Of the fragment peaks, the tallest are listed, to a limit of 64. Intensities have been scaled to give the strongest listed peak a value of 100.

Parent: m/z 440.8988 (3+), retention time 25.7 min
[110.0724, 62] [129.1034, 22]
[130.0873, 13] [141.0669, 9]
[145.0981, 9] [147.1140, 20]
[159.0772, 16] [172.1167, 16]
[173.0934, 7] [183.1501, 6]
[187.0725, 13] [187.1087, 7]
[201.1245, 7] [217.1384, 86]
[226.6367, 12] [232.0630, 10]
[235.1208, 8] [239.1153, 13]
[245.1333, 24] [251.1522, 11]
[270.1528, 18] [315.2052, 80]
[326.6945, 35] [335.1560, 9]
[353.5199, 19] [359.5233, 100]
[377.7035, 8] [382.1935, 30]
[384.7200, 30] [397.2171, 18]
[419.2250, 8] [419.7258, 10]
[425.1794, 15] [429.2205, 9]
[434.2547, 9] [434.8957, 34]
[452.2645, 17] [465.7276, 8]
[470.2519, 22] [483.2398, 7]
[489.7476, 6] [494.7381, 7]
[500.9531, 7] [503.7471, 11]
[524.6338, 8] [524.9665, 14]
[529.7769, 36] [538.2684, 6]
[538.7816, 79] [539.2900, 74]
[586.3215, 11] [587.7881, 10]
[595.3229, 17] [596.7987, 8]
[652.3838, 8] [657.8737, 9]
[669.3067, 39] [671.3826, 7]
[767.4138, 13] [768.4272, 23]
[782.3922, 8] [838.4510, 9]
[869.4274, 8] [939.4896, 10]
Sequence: MLHTADISHPAK [confident, 99%]
Modified residues: none; Molecular formula: C57H93N17O17S; Monoisotopic mass: 1319.6656 Da; Cleavages seen: 10 of 11; Source protein: Dual specificity calcium/calmodulin-dependent 3',5'-cyclic nucleotide phosphodiesterase 1C (PDE1C, Q14123); Location: 371-382; Species: Homo sapiens; Observed mass: 1319.675 Da; Order taken from the database: P10-A11
Peaks accounted for:
- 110.0724: immonium H
- 129.1034: y1-H2O
- 130.0873: y1-NH3
- 145.0981: internal-TA-CO
- 147.1140: y1
- 159.0772: internal-AD-CO
- 173.0934: internal-TA
- 187.0725: internal-AD
- 201.1245: y2-NH3
- 217.1384: a2
- 226.6367: y4++
- 235.1208: internal-HP
- 239.1153: internal-HT
- 245.1333: b2
- 251.1522: internal-LH
- 270.1528: y5++
- 315.2052: y3
- 326.6945: y6++
- 335.1560: b6++
- 359.5233: y10+++
- 382.1935: b3
- 397.2171: y11+++
- 419.7258: y8++
- 425.1794: internal-HTAD
- 434.2547: y4-H2O
- 434.8957: precursor-H2O+++
- 452.2645: y4
- 470.2519: y9++
- 483.2398: b4
- 494.7381: b9-H2O++
- 503.7471: b9++
- 529.7769: y10-H2O++
- 538.7816: y10++
- 539.2900: y5
- 586.3215: y11-H2O++
- 587.7881: b11++
- 595.3229: y11++
- 652.3838: y6
- 669.3067: b6
- 767.4138: y7
- 782.3922: b7
- 838.4510: y8
- 869.4274: b8
- 939.4896: y9

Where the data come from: Sample source (organism): Homo sapiens. Fragmentation was carried out by HCD.